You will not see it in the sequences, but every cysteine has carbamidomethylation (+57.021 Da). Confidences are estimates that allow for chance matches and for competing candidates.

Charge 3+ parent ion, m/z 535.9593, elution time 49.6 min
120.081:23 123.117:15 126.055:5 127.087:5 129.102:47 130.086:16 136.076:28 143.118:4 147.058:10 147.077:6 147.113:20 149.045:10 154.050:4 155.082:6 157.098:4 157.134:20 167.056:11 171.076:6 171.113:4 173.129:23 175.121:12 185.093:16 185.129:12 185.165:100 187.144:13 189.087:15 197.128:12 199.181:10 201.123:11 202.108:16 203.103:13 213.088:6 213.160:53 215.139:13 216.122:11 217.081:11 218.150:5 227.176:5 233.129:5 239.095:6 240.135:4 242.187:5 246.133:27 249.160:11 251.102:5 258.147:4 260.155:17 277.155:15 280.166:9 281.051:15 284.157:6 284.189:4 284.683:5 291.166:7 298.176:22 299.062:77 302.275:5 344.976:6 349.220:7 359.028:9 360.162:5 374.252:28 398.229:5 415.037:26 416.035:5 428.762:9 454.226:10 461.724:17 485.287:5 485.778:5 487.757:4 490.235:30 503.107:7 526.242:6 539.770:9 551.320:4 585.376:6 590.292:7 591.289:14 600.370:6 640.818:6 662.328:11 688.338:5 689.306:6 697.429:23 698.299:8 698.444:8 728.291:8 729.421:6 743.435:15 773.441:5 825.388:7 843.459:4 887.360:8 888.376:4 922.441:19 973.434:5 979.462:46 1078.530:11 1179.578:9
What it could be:
#1 VIITTVGPYAHYGSK, 0.99
PTMs: none | Chemical formula: C75H116N18O21 | Cleavages seen: 12 of 14 | Protein: Saccharopine dehydrogenase NADP binding domain-containing protein (Esi_0070_0139, D8LSB2) | Location: 90-104 | Residues whose order the peaks leave open: V1-I2, G13-S14
Annotation:
| m/z | ion |
|---|---|
| 185.165 | a2 |
| 213.160 | b2 |
| 129.102 | y1-H2O |
| 979.462 | y9 |
| 490.235 | y9²⁺ |
| 136.076 | Y immonium |
| 147.113 | y1 |
| 922.441 | y8 |
| 461.724 | y8²⁺ |
| 130.086 | y1-NH3 |
| 591.289 | y5 |
| 1078.530 | y10 |
| 662.328 | y6 |
| 454.226 | y4 |
| 1179.578 | y11 |
| 539.770 | y10²⁺ |
| 291.166 | y3 |
| 590.292 | y11²⁺ |
| 825.388 | y7 |
| 640.818 | y12²⁺ |
| 689.306 | int(PYAHYG) |
| 240.135 | int(TVG-H2O) |
| 258.147 | int(TVG) |

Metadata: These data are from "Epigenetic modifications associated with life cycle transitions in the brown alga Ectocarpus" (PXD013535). The sample comes from Ectocarpus siliculosus. Sample conditions: strain: Ec32; material: histones from isolated nuclei; extract: acid-extracted histones, SDS-PAGE gel band, protease digest. Cleaved with trypsin. The peptide ions were fragmented by HCD; the mass spectrometer was Q Exactive HF-X.